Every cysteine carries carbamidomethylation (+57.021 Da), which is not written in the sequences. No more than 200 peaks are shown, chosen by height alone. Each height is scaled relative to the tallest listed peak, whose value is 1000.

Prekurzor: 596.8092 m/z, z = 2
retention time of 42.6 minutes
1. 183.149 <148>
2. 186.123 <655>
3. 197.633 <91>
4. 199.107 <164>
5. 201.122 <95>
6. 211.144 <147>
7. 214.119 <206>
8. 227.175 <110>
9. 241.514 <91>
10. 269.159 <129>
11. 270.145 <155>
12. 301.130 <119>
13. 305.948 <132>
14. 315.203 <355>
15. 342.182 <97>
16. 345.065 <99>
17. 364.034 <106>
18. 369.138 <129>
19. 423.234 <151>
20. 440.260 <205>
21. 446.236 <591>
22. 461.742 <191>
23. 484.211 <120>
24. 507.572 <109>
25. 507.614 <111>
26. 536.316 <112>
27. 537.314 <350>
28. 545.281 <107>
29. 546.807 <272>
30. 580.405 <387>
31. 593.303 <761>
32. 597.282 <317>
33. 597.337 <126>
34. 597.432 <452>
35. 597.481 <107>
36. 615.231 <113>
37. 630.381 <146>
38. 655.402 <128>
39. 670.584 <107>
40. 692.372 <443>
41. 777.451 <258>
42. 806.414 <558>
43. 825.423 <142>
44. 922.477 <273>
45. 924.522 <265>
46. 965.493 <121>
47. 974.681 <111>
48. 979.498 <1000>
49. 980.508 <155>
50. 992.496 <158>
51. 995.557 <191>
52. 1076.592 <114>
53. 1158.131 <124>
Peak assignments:
m/z 446.236: y4+
m/z 593.303: y5+
m/z 692.372: y6+
m/z 806.414: y7+
m/z 992.496: y8+
m/z 201.122: b2+
Assignment: LSWNVFPSSR (prob. 99%)
Modified residues: none
Formula: C55H81N15O15
Precursor mass error: +0.2 ppm
Intensity explained: 22%
Backbone bonds with an ion: 5 of 9
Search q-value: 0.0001
From protein: Protein transport protein SEC23 (CTHT_0066370, G0SGH7)
Neutral mass: 1191.604 Da
Stretches of unproven order: L1-S2, P7-R10
Likely interfering peptide: TPAFFTLTPAK, 2+, precursor 597.33. Ions: b2+ 199.107, b3+ 270.145, y3+ 315.203, y6+ 630.381, y7+ 777.451, y8+ 924.522, y9+ 995.557

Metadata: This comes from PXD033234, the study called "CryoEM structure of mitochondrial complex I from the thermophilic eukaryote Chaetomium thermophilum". The sample under study is from Thermochaetoides thermophila. Digestion of the proteins employed trypsin. How were the spectra acquired? On Orbitrap Fusion Lumos, using HCD.